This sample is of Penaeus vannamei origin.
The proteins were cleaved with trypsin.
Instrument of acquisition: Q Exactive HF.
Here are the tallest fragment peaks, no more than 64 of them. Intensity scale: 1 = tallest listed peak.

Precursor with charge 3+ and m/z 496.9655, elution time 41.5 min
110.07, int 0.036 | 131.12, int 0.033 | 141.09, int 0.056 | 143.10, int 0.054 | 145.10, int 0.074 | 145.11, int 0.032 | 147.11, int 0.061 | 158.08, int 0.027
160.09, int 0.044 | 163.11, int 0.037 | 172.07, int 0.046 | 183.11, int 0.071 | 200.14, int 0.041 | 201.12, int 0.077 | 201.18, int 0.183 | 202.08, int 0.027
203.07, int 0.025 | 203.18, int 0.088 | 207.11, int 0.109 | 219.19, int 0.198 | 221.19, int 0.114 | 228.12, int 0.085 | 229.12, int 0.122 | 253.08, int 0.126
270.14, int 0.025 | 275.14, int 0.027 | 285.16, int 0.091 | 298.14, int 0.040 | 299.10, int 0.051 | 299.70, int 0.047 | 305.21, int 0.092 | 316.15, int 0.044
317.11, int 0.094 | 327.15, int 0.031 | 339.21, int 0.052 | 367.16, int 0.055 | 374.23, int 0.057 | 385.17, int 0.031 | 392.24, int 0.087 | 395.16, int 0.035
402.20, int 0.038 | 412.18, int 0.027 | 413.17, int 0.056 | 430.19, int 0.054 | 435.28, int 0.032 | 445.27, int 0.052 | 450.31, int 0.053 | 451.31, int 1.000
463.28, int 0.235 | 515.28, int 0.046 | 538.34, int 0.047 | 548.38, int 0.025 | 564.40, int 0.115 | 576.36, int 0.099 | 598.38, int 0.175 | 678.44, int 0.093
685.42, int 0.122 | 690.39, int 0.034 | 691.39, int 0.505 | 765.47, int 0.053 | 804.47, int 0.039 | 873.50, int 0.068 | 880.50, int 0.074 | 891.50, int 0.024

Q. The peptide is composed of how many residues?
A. Number of residues: 8.

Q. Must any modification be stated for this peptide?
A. Yes, this peptide carries an iTRAQ 8-plex tag on the N-terminus and an iTRAQ 8-plex tag on K8.

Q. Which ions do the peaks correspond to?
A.
- y1 +K[+304.2054], 451.31
- y2 +F, 598.38
- y2^2, 299.70
- y3 +S, 685.42
- b1 +[+304.2054]-S, 392.24
- b2 +A, 463.28
- b3 +L, 576.36
- b4 +D, 691.39
- b5 +L, 804.47
- b6 +S, 891.50
- b2-18, 445.27
- b6-18, 873.50
- a2, 435.28
- internal LS-18, 183.11
- internal LS, 201.12
- internal LD, 229.12
- internal DLS-18, 298.14
- internal DLS, 316.15
- cleaved tag, 305.21

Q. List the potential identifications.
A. [+304.2054]-SALDLSFK[+304.2054]
Confidence in the match: 99%
Alternatives: none in contention

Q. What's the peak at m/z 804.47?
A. The signal at m/z 804.47 is annotated b5: the first 5 residues (SALDL), charge 1+.

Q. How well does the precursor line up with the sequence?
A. Using the theoretical m/z of 496.9676, one obtains an error of -4.2 ppm.